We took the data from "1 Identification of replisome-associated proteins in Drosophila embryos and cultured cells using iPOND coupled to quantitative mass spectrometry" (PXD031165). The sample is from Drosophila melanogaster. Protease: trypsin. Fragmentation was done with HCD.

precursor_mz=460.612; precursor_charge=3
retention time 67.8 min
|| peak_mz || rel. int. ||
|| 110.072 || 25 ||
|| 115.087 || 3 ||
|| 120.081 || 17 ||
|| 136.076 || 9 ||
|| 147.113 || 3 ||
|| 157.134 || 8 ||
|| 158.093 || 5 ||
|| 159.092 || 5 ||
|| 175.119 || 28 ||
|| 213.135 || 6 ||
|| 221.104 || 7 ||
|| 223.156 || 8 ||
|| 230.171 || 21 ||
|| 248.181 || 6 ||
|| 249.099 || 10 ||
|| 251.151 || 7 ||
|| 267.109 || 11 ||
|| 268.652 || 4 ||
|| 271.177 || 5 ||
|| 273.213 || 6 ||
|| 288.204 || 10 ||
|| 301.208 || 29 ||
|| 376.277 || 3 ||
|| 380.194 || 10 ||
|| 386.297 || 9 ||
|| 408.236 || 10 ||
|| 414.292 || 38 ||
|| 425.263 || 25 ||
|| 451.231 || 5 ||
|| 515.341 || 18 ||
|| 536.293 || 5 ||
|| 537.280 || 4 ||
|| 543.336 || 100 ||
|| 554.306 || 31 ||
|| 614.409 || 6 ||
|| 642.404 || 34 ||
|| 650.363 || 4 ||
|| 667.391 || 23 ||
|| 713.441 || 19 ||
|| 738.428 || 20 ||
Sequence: [+229.1629]-ALEVAIEHIR
Confidence: firm, 99%
Modifications: a TMT 6/10/11-plex tag on the N-terminus
Elemental formula: C59[13C]4H107N16[15N]O17
Matched intensity: 90%
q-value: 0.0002
Source protein: Eukaryotic translation initiation factor 2 subunit 1 (eIF2alpha, P41374)
Residues: 248-257
Species: Drosophila melanogaster
Neutral mass: 1378.814 Da
Residues whose order the peaks leave open: none
Explained peaks:
110.072	Imm-H
158.093	y1-NH3
175.119	y1
213.135	y3++
223.156	HI-CO internal
230.171	whole tag
249.099	EH-H2O internal
251.151	HI internal
267.109	EH internal
268.652	y4-H2O++
271.177	y2-NH3
273.213	a1
288.204	y2
301.208	b1
380.194	IEH internal
386.297	a2
408.236	y3-NH3
414.292	b2
425.263	y3
451.231	AIEH internal
515.341	a3
536.293	y4-H2O
537.280	y4-NH3
543.336	b3
554.306	y4
614.409	a4
642.404	b4
650.363	y5-NH3
667.391	y5
713.441	b5
738.428	y6